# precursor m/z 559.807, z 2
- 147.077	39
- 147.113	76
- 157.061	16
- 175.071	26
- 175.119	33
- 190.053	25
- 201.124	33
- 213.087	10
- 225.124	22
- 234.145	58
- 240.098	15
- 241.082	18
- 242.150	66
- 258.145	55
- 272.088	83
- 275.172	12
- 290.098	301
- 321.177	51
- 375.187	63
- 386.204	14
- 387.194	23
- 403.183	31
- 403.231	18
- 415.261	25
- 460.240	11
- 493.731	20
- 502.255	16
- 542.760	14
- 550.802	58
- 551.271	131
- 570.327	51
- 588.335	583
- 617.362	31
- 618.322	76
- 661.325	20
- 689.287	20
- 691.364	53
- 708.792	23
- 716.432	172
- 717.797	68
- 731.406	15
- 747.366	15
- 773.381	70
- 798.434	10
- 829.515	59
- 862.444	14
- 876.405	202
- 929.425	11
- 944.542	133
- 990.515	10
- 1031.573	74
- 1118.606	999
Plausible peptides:
1. SSDIKPGLSSK, probability 0.99
Molecular formula: C47H83N13O18
Monoisotopic mass: 1117.5979 Da
Bonds covered: 8 of 10
Protein: FMR1-interacting protein NUFIP2 (Nufip2, Q5F2E7)
Protein positions: 303-313
Protein's organism: Mus musculus
Explained peaks: 147.077 is a2; 147.113 is y1; 157.061 is b2-H2O; 175.071 is b2; 201.124 is int(LS); 234.145 is y2; 258.145 is int(GLS); 272.088 is b3-H2O; 290.098 is b3; 321.177 is y3; 375.187 is a4; 403.183 is b4; 415.261 is y8^2+; 550.802 is precursor-H2O^2+; 570.327 is y6-H2O; 588.335 is y6; 716.432 is y7; 798.434 is b8; 829.515 is y8; 944.542 is y9; 1031.573 is y10; 1118.606 is precursor

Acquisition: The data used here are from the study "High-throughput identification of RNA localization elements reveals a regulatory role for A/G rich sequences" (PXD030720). Organism(s): Mus musculus. Conditions of this sample: material: RNA pull-down eluate from differentiated neuronal cell lysate; extract: desthiobiotinylated RNA affinity purification. Digested with trypsin. The mass spectrometer used for acquisition was Q Exactive HF. The software merged each recognised isotope cluster into one peak at charge 1.